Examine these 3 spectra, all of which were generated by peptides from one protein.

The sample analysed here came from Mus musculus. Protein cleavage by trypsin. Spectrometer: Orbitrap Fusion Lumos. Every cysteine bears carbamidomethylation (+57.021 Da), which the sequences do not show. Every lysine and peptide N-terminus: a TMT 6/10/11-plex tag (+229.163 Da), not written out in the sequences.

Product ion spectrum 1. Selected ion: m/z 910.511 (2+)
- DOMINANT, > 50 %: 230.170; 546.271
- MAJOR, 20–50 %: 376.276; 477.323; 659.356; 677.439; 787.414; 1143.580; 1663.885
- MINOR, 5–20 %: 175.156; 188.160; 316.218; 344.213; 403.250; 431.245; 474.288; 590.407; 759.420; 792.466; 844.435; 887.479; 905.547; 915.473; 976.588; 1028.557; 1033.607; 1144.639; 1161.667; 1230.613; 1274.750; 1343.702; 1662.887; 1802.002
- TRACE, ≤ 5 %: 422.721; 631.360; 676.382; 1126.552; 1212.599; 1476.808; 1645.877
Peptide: NSDIQGALDSITK (confidence 99%)
Peaks accounted for: 546.271 b3, 230.170 cleaved tag, 677.439 y4, 376.276 y1, 477.323 y2, 787.414 b5, 1143.580 b9, 659.356 b4, 915.473 b7, 1033.607 y8, 844.435 b6, 344.213 b1, 792.466 y5, 905.547 y6, 1274.750 y10, 1161.667 y9, 1230.613 b10, 431.245 b2, 1028.557 b8, 1343.702 b11, 759.420 a5, 887.479 a7, 1144.639 y9-NH3, 316.218 a1, 403.250 a2, 976.588 y7, 590.407 y3, 1126.552 b9-NH3, 1212.599 b10-H2O, 631.360 a4, 1476.808 y12

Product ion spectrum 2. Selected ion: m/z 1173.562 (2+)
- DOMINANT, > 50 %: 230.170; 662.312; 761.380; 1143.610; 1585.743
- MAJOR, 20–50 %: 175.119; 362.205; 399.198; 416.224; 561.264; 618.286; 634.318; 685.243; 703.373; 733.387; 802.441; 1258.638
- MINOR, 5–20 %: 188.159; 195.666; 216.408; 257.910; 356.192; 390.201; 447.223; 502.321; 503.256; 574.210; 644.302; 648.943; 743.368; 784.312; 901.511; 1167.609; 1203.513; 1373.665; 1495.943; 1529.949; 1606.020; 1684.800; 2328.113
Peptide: CGNTVPDDDNQVVSLSPGSR (confidence 99%)
Peaks accounted for: 662.312 b4, 230.170 cleaved tag, 1585.743 y15, 761.380 b5, 1143.610 y11, 634.318 a4, 1258.638 y12, 733.387 a5, 561.264 b3, 416.224 y4, 703.373 y7, 362.205 a1, 399.198 y4-NH3, 802.441 y8, 685.243 internal PDDDNQ, 175.119 y1, 644.302 b4-H2O, 1684.800 y16, 1373.665 y13, 447.223 b2, 503.256 y5, 390.201 b1, 743.368 b5-H2O, 901.511 y9, 1203.513 b9

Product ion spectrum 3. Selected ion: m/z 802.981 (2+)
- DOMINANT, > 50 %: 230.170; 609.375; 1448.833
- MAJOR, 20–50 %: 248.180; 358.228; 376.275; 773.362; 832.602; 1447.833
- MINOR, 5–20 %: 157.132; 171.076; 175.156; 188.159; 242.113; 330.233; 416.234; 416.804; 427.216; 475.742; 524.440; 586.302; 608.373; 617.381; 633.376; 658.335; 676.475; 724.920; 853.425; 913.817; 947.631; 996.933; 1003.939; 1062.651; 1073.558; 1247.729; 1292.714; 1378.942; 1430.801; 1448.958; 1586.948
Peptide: QNADDVKK (confidence 99%)
Peaks accounted for: 230.170 cleaved tag, 773.362 b5, 832.602 y3, 376.275 y1, 358.228 b1, 1247.729 y7, 947.631 y4, 658.335 b4, 1062.651 y5, 330.233 a1

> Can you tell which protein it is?
Laminin subunit beta-1 (Lamb1, P02469).